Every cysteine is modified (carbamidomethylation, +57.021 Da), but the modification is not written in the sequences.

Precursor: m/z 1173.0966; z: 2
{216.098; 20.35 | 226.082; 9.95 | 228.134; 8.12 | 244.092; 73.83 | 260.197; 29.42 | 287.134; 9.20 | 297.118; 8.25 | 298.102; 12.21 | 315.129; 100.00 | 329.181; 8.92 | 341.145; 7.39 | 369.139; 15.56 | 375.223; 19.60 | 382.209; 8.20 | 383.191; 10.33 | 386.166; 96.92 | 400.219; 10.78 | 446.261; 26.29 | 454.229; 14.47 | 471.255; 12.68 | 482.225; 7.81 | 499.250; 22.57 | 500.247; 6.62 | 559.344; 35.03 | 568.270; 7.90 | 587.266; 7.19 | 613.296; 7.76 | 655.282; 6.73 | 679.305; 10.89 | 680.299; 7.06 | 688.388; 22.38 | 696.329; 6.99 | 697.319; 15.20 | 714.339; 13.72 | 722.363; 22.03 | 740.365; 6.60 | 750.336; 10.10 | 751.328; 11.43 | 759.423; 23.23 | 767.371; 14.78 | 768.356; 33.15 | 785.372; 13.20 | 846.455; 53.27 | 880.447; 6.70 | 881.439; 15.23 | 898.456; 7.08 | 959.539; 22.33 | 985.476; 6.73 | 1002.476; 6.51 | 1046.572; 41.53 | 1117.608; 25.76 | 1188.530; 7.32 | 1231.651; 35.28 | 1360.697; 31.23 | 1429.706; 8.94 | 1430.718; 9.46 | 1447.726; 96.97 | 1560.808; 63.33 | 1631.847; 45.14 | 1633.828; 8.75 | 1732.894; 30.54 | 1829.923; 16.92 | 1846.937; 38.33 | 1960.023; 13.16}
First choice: NEAALNTALSENASLSAELADLK
Posterior probability: 99%
Close rivals: -
Modified residues: none; Formula: C98H165N27O39; Monoisotopic mass: 2344.1758 Da; Explained intensity: 88%; Cleavages seen: 20 of 22; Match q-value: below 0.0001; Protein: Lamin-B2 (lmnb2, B3DFN3); Protein's organism: Danio rerio; Observed mass: 2344.179 Da; Residues whose order the peaks leave open: N1-E2, L22-K23
Ions assigned:
260.197: y(2) +LK
375.223: y(3) +D
446.261: y(4) +A
559.344: y(5) +L
688.388: y(6) +E
759.423: y(7) +A
846.455: y(8) +S
959.539: y(9) +L
1046.572: y(10) +S
1117.608: y(11) +A
1231.651: y(12) +N
1360.697: y(13) +E
1447.726: y(14) +S
1560.808: y(15) +L
1631.847: y(16) +A
1732.894: y(17) +T
1846.937: y(18) +N
1960.023: y(19) +L
244.092: b(2) +NE
315.129: b(3) +A
386.166: b(4) +A
499.250: b(5) +L
613.296: b(6) +N
714.339: b(7) +T
785.372: b(8) +A
898.456: b(9) +L
1429.706: y(14)-H2O
1829.923: y(18)-NH3
226.082: b(2)-H2O
297.118: b(3)-H2O
298.102: b(3)-NH3
369.139: b(4)-NH3
482.225: b(5)-NH3
696.329: b(7)-H2O
697.319: b(7)-NH3
767.371: b(8)-H2O
768.356: b(8)-NH3
880.447: b(9)-H2O
881.439: b(9)-NH3
216.098: a(2)
287.134: a(3)
471.255: a(5)
228.134: internal-LN
329.181: internal-LNT
400.219: internal-ALNT
1430.718: y(14)-H2O iso1

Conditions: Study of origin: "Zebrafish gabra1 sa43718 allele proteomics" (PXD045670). The origin of the sample is Danio rerio. Sample details: material: whole brain homogenate. Digestion protease: trypsin. The mass spectrometer was Q Exactive.